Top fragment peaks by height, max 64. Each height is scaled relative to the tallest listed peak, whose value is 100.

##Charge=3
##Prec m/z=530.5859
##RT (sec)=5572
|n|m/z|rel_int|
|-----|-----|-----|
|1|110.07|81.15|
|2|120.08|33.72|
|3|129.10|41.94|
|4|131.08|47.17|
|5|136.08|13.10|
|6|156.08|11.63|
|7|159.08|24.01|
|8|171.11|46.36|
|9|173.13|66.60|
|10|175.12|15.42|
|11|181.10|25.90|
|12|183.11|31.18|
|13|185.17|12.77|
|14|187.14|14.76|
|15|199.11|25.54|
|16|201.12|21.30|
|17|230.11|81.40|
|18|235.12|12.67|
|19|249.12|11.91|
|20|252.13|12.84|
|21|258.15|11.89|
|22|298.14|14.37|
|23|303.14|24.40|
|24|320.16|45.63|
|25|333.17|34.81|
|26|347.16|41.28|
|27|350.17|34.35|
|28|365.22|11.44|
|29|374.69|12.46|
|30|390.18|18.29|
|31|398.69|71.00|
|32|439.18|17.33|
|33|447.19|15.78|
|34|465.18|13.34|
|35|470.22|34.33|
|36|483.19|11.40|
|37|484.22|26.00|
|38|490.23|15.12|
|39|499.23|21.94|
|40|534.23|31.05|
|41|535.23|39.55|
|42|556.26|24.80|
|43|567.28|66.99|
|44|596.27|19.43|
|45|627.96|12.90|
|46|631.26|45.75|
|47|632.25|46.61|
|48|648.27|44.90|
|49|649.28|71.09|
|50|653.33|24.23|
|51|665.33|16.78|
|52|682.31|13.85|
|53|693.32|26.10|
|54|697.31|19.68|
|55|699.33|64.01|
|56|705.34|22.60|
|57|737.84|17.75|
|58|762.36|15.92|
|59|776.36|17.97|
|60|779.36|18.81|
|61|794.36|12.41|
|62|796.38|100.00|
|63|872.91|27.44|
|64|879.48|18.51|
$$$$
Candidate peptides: {"PTLEDHTPPEDKPN": "85%"}
Monoisotopic mass: 1588.7369 Da
Precursor error: -0.7 ppm
Matched intensity: 44%
Cleavages seen: 6 of 13
Protein: Cytochrome b-c1 complex subunit 10, mitochondrial (QCR10, P37299)
Location: 64-77
Species: Saccharomyces cerevisiae
Precursor neutral mass: 1588.736 Da
Order taken from the database: P1-T2, L3-D5, P9-K12, P13-N14
Fragment ions:
ion	m/z
y2	230.11
y6	699.33
y6^2	350.17
y7	796.38
y7^2	398.69
b2	199.11
b5	556.26
b6	693.32
b6^2	347.16
b7	794.36
y6-17	682.31
y7-17	779.36
y7-17^2	390.18
y13-18^2	737.84
b2-18	181.10
b7-18	776.36
a2	171.11
a6	665.33
internal-PPED	439.18
internal-PEDK	470.22
internal-PPEDK	567.28
H immonium	110.07

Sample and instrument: The biological source of the sample is Saccharomyces cerevisiae. Sample conditions: material: mitochondria. The protease here was trypsin. The mass spectrometer used for acquisition was Orbitrap Exploris 480.